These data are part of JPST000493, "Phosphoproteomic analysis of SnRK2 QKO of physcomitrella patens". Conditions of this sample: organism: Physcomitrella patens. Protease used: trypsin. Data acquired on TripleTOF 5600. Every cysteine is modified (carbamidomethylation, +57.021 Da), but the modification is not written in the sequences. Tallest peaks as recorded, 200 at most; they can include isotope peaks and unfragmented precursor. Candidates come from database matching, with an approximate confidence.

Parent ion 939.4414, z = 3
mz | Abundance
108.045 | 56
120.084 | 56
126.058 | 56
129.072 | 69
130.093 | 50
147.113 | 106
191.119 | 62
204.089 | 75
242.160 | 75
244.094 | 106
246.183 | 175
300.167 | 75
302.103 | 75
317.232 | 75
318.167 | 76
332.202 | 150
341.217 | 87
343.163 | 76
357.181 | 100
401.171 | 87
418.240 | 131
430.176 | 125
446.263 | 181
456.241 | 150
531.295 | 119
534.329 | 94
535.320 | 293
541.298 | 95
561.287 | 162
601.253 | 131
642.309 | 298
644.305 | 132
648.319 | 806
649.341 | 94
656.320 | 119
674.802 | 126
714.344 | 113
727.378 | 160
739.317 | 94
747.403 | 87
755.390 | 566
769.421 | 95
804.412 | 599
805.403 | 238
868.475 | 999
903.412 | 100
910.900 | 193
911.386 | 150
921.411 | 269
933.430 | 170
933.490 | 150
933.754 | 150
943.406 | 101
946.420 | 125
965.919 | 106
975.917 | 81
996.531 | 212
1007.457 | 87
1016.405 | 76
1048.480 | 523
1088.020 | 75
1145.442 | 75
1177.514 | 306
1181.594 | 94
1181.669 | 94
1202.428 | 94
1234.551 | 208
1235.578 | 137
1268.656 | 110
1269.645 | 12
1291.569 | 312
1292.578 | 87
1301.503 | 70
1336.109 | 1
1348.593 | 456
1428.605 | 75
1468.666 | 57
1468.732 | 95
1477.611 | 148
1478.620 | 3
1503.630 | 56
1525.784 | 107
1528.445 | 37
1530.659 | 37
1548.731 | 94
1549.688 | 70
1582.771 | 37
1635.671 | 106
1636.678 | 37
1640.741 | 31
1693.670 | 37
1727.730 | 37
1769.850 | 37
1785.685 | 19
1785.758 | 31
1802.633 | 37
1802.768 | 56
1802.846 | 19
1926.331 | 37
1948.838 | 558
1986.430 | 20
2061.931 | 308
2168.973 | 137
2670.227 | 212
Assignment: GALDVDALIGANASAEGGGEDEGVSDEAVK
Posterior probability: 99%
PTMs: none | Elemental formula: C115H186N32O50 | Precursor mass error: +1.0 ppm | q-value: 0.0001 | Precursor neutral mass: 2815.302 Da
Assignments:
147.113	y1
246.183	y2
446.263	y4
561.287	y5
648.319	y6
747.403	y7
804.412	y8
1048.480	y10
1177.514	y11
1234.551	y12
1291.569	y13
1348.593	y14
674.802	y14++
1477.611	y15
739.317	y15++
1635.671	y17
910.900	y19++
946.420	y20++
1948.838	y21
2061.931	y22
1088.020	y23++
357.181	b4
456.241	b5
642.309	b7
755.390	b8
868.475	b9
996.531	b11
1181.594	b13
1268.656	b14
1468.732	b16
1582.771	b18
2168.973	b24
2670.227	b29
1530.659	y16-H2O
1802.768	y19-H2O
965.919	y21-H2O++
1336.109	y28-NH3++
933.430	parent-H2O+++
244.094	internal EGG
1292.578	y13 M+1
1478.620	y15 M+1
1636.678	y17 M+1